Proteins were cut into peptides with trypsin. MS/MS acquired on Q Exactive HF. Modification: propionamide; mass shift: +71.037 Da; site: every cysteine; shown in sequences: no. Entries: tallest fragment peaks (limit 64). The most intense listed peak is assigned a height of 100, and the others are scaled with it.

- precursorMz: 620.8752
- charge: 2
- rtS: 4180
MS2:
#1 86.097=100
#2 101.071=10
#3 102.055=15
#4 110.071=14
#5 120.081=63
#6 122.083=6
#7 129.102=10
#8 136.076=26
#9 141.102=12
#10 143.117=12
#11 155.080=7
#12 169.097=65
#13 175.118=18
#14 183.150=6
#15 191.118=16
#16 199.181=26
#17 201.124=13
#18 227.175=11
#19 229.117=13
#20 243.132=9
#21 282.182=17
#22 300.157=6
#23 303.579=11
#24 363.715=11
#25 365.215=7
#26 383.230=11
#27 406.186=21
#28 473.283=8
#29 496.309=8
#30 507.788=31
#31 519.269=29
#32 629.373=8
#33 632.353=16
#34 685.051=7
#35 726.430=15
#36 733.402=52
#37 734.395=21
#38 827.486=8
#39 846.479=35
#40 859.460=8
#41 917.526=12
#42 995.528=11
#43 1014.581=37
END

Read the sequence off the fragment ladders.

Precursor m/z 620.8752 at 2+ works out to 1239.736 Da neutral mass.

y ladder, read from the C-terminal end, beginning with water plus a proton (19.018):
y1 175.118: +156.100 = R
y3 406.186: +231.068 = a gap, perhaps C(+71.04) + G
y4 519.269: +113.083 = L/I
y5 632.353: +113.084 = L/I
y6 733.402: +101.049 = T
y7 846.479: +113.077 = L/I
y8 917.526: +71.047 = A
y9 1014.581: +97.055 = P
The gap from the last y ion to the whole peptide (MH+) is 226.16, which corresponds to tentatively L/I + L/I

Reading, N- to C-terminus: <226.16>PALTLL<231.068>R (unresolved stretches are given as masses). L stands for leucine or isoleucine, which have the same mass.

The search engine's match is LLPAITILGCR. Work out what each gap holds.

226.16: LL, 226.168 by calculation
231.068: GC(+71.04), 231.068 by calculation
The peptide's calculated mass is 1239.737 Da.

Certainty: very strong
Assigned peaks:
ion	m/z
immonium L/I	86.10
PA-CO internal	141.10
PA internal	169.10
y1	175.12
a2	199.18
b2	227.18
LPA internal	282.18
PAIT internal	383.23
y3	406.19
PAITI internal	496.31
y9++	507.79
y4	519.27
y5	632.35
y6	733.40
y7	846.48
y8	917.53
y9	1014.58